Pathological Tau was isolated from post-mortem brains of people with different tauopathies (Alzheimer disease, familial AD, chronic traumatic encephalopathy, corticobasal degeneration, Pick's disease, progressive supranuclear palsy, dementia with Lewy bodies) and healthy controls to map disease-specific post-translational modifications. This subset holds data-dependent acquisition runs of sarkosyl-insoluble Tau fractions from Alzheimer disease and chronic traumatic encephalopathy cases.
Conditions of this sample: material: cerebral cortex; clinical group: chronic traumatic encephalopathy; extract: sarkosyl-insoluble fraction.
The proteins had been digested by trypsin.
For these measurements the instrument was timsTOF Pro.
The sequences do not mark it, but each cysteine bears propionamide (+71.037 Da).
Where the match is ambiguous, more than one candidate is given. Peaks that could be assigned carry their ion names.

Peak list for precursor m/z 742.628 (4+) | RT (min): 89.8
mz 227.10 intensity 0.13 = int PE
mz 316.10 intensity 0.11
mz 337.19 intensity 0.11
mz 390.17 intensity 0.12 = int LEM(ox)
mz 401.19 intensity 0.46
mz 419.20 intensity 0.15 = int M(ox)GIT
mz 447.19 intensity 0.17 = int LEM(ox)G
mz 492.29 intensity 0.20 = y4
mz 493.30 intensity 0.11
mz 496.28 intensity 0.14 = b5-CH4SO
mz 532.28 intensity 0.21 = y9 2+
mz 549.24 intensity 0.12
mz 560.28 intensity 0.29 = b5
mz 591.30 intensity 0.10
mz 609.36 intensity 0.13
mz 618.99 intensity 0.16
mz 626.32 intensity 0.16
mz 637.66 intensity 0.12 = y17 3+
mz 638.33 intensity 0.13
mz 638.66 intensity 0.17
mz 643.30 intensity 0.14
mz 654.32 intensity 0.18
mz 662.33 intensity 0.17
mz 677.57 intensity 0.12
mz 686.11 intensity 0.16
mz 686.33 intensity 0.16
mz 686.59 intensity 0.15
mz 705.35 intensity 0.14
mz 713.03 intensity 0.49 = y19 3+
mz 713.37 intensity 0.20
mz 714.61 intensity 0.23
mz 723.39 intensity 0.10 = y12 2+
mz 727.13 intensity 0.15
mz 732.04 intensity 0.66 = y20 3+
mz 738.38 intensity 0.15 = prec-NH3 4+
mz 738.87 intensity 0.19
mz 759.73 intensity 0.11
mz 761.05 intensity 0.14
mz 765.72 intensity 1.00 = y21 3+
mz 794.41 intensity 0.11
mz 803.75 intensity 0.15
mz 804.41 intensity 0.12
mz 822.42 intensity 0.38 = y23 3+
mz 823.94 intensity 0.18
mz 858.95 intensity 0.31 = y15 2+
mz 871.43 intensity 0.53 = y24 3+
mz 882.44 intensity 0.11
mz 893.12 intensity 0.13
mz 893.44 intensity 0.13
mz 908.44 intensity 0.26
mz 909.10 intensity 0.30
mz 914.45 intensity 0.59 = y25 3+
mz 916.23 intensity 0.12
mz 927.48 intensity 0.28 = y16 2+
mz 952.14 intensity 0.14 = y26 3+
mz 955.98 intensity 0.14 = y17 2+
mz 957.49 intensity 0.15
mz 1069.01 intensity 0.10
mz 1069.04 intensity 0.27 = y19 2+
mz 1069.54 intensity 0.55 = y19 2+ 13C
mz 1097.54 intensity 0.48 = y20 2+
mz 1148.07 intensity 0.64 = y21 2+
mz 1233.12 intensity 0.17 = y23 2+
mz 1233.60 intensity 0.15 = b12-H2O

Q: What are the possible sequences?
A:
1) ILEM(ox)GITGPEGHALSRPEELEAEAVFR 99%

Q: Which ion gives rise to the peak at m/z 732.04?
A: The ion y20 3+ gives the peak at m/z 732.04; it corresponds to the last 20 residues (GPEGHALSRPEELEAEAVFR), charge 3+.

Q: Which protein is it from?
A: Dihydropyrimidinase-related protein 1 (CRMP1, Q14194), residues 212 to 238.

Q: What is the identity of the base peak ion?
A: The ion y21 3+ accounts for m/z 765.72: the last 21 residues (TGPEGHALSRPEELEAEAVFR), charge 3+.